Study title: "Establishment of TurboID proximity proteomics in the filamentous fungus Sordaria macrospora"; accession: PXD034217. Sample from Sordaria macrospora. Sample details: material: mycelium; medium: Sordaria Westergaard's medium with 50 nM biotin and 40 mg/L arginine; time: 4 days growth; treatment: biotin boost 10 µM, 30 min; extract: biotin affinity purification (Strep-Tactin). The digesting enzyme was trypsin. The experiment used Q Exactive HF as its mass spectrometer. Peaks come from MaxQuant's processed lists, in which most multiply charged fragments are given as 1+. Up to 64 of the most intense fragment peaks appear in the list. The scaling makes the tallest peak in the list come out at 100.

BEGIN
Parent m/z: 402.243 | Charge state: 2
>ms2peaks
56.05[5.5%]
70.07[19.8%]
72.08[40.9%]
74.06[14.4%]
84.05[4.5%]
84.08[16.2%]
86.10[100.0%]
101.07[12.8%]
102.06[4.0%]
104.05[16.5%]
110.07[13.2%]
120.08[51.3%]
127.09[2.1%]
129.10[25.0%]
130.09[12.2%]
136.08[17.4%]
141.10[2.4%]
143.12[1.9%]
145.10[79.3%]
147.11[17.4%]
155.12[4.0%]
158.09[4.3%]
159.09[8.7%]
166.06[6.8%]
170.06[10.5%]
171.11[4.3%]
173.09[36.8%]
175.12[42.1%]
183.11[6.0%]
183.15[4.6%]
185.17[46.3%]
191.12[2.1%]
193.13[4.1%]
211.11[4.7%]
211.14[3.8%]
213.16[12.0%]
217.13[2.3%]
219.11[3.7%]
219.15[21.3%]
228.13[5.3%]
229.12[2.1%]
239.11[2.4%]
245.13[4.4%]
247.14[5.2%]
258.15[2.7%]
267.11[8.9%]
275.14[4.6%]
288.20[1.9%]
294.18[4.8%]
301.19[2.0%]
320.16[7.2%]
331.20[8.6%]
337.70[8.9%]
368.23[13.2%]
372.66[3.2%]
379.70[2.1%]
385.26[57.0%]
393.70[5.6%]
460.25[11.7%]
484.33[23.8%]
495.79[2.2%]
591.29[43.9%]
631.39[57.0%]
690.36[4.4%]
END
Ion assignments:
175.12 → y1 +R
288.20 → y2 +I
385.26 → y3 +P
484.33 → y4 +V
631.39 → y5 +F
173.09 → b2 +TA
320.16 → b3 +F
158.09 → y1-17
368.23 → y3-17
74.06 → a1
145.10 → a2
183.15 → PI-28 internal
191.12 → AF-28 internal
211.14 → PI internal
219.11 → AF internal
219.15 → FV-28 internal
247.14 → FV internal
70.07 → P immonium
72.08 → V immonium
86.10 → L/I immonium
120.08 → F immonium
Peptide call: TAFVPIR (prob. 98%)
Modified residues: none | Chemical formula: C38H62N10O9 | Calculated mass: 802.4701 Da | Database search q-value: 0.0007 | From protein: Uncharacterized protein (SMACR_06020, A0A8S8ZFK3) | Organism: Sordaria macrospora | Observed mass: 802.471 Da | Stretches of unproven order: T1-A2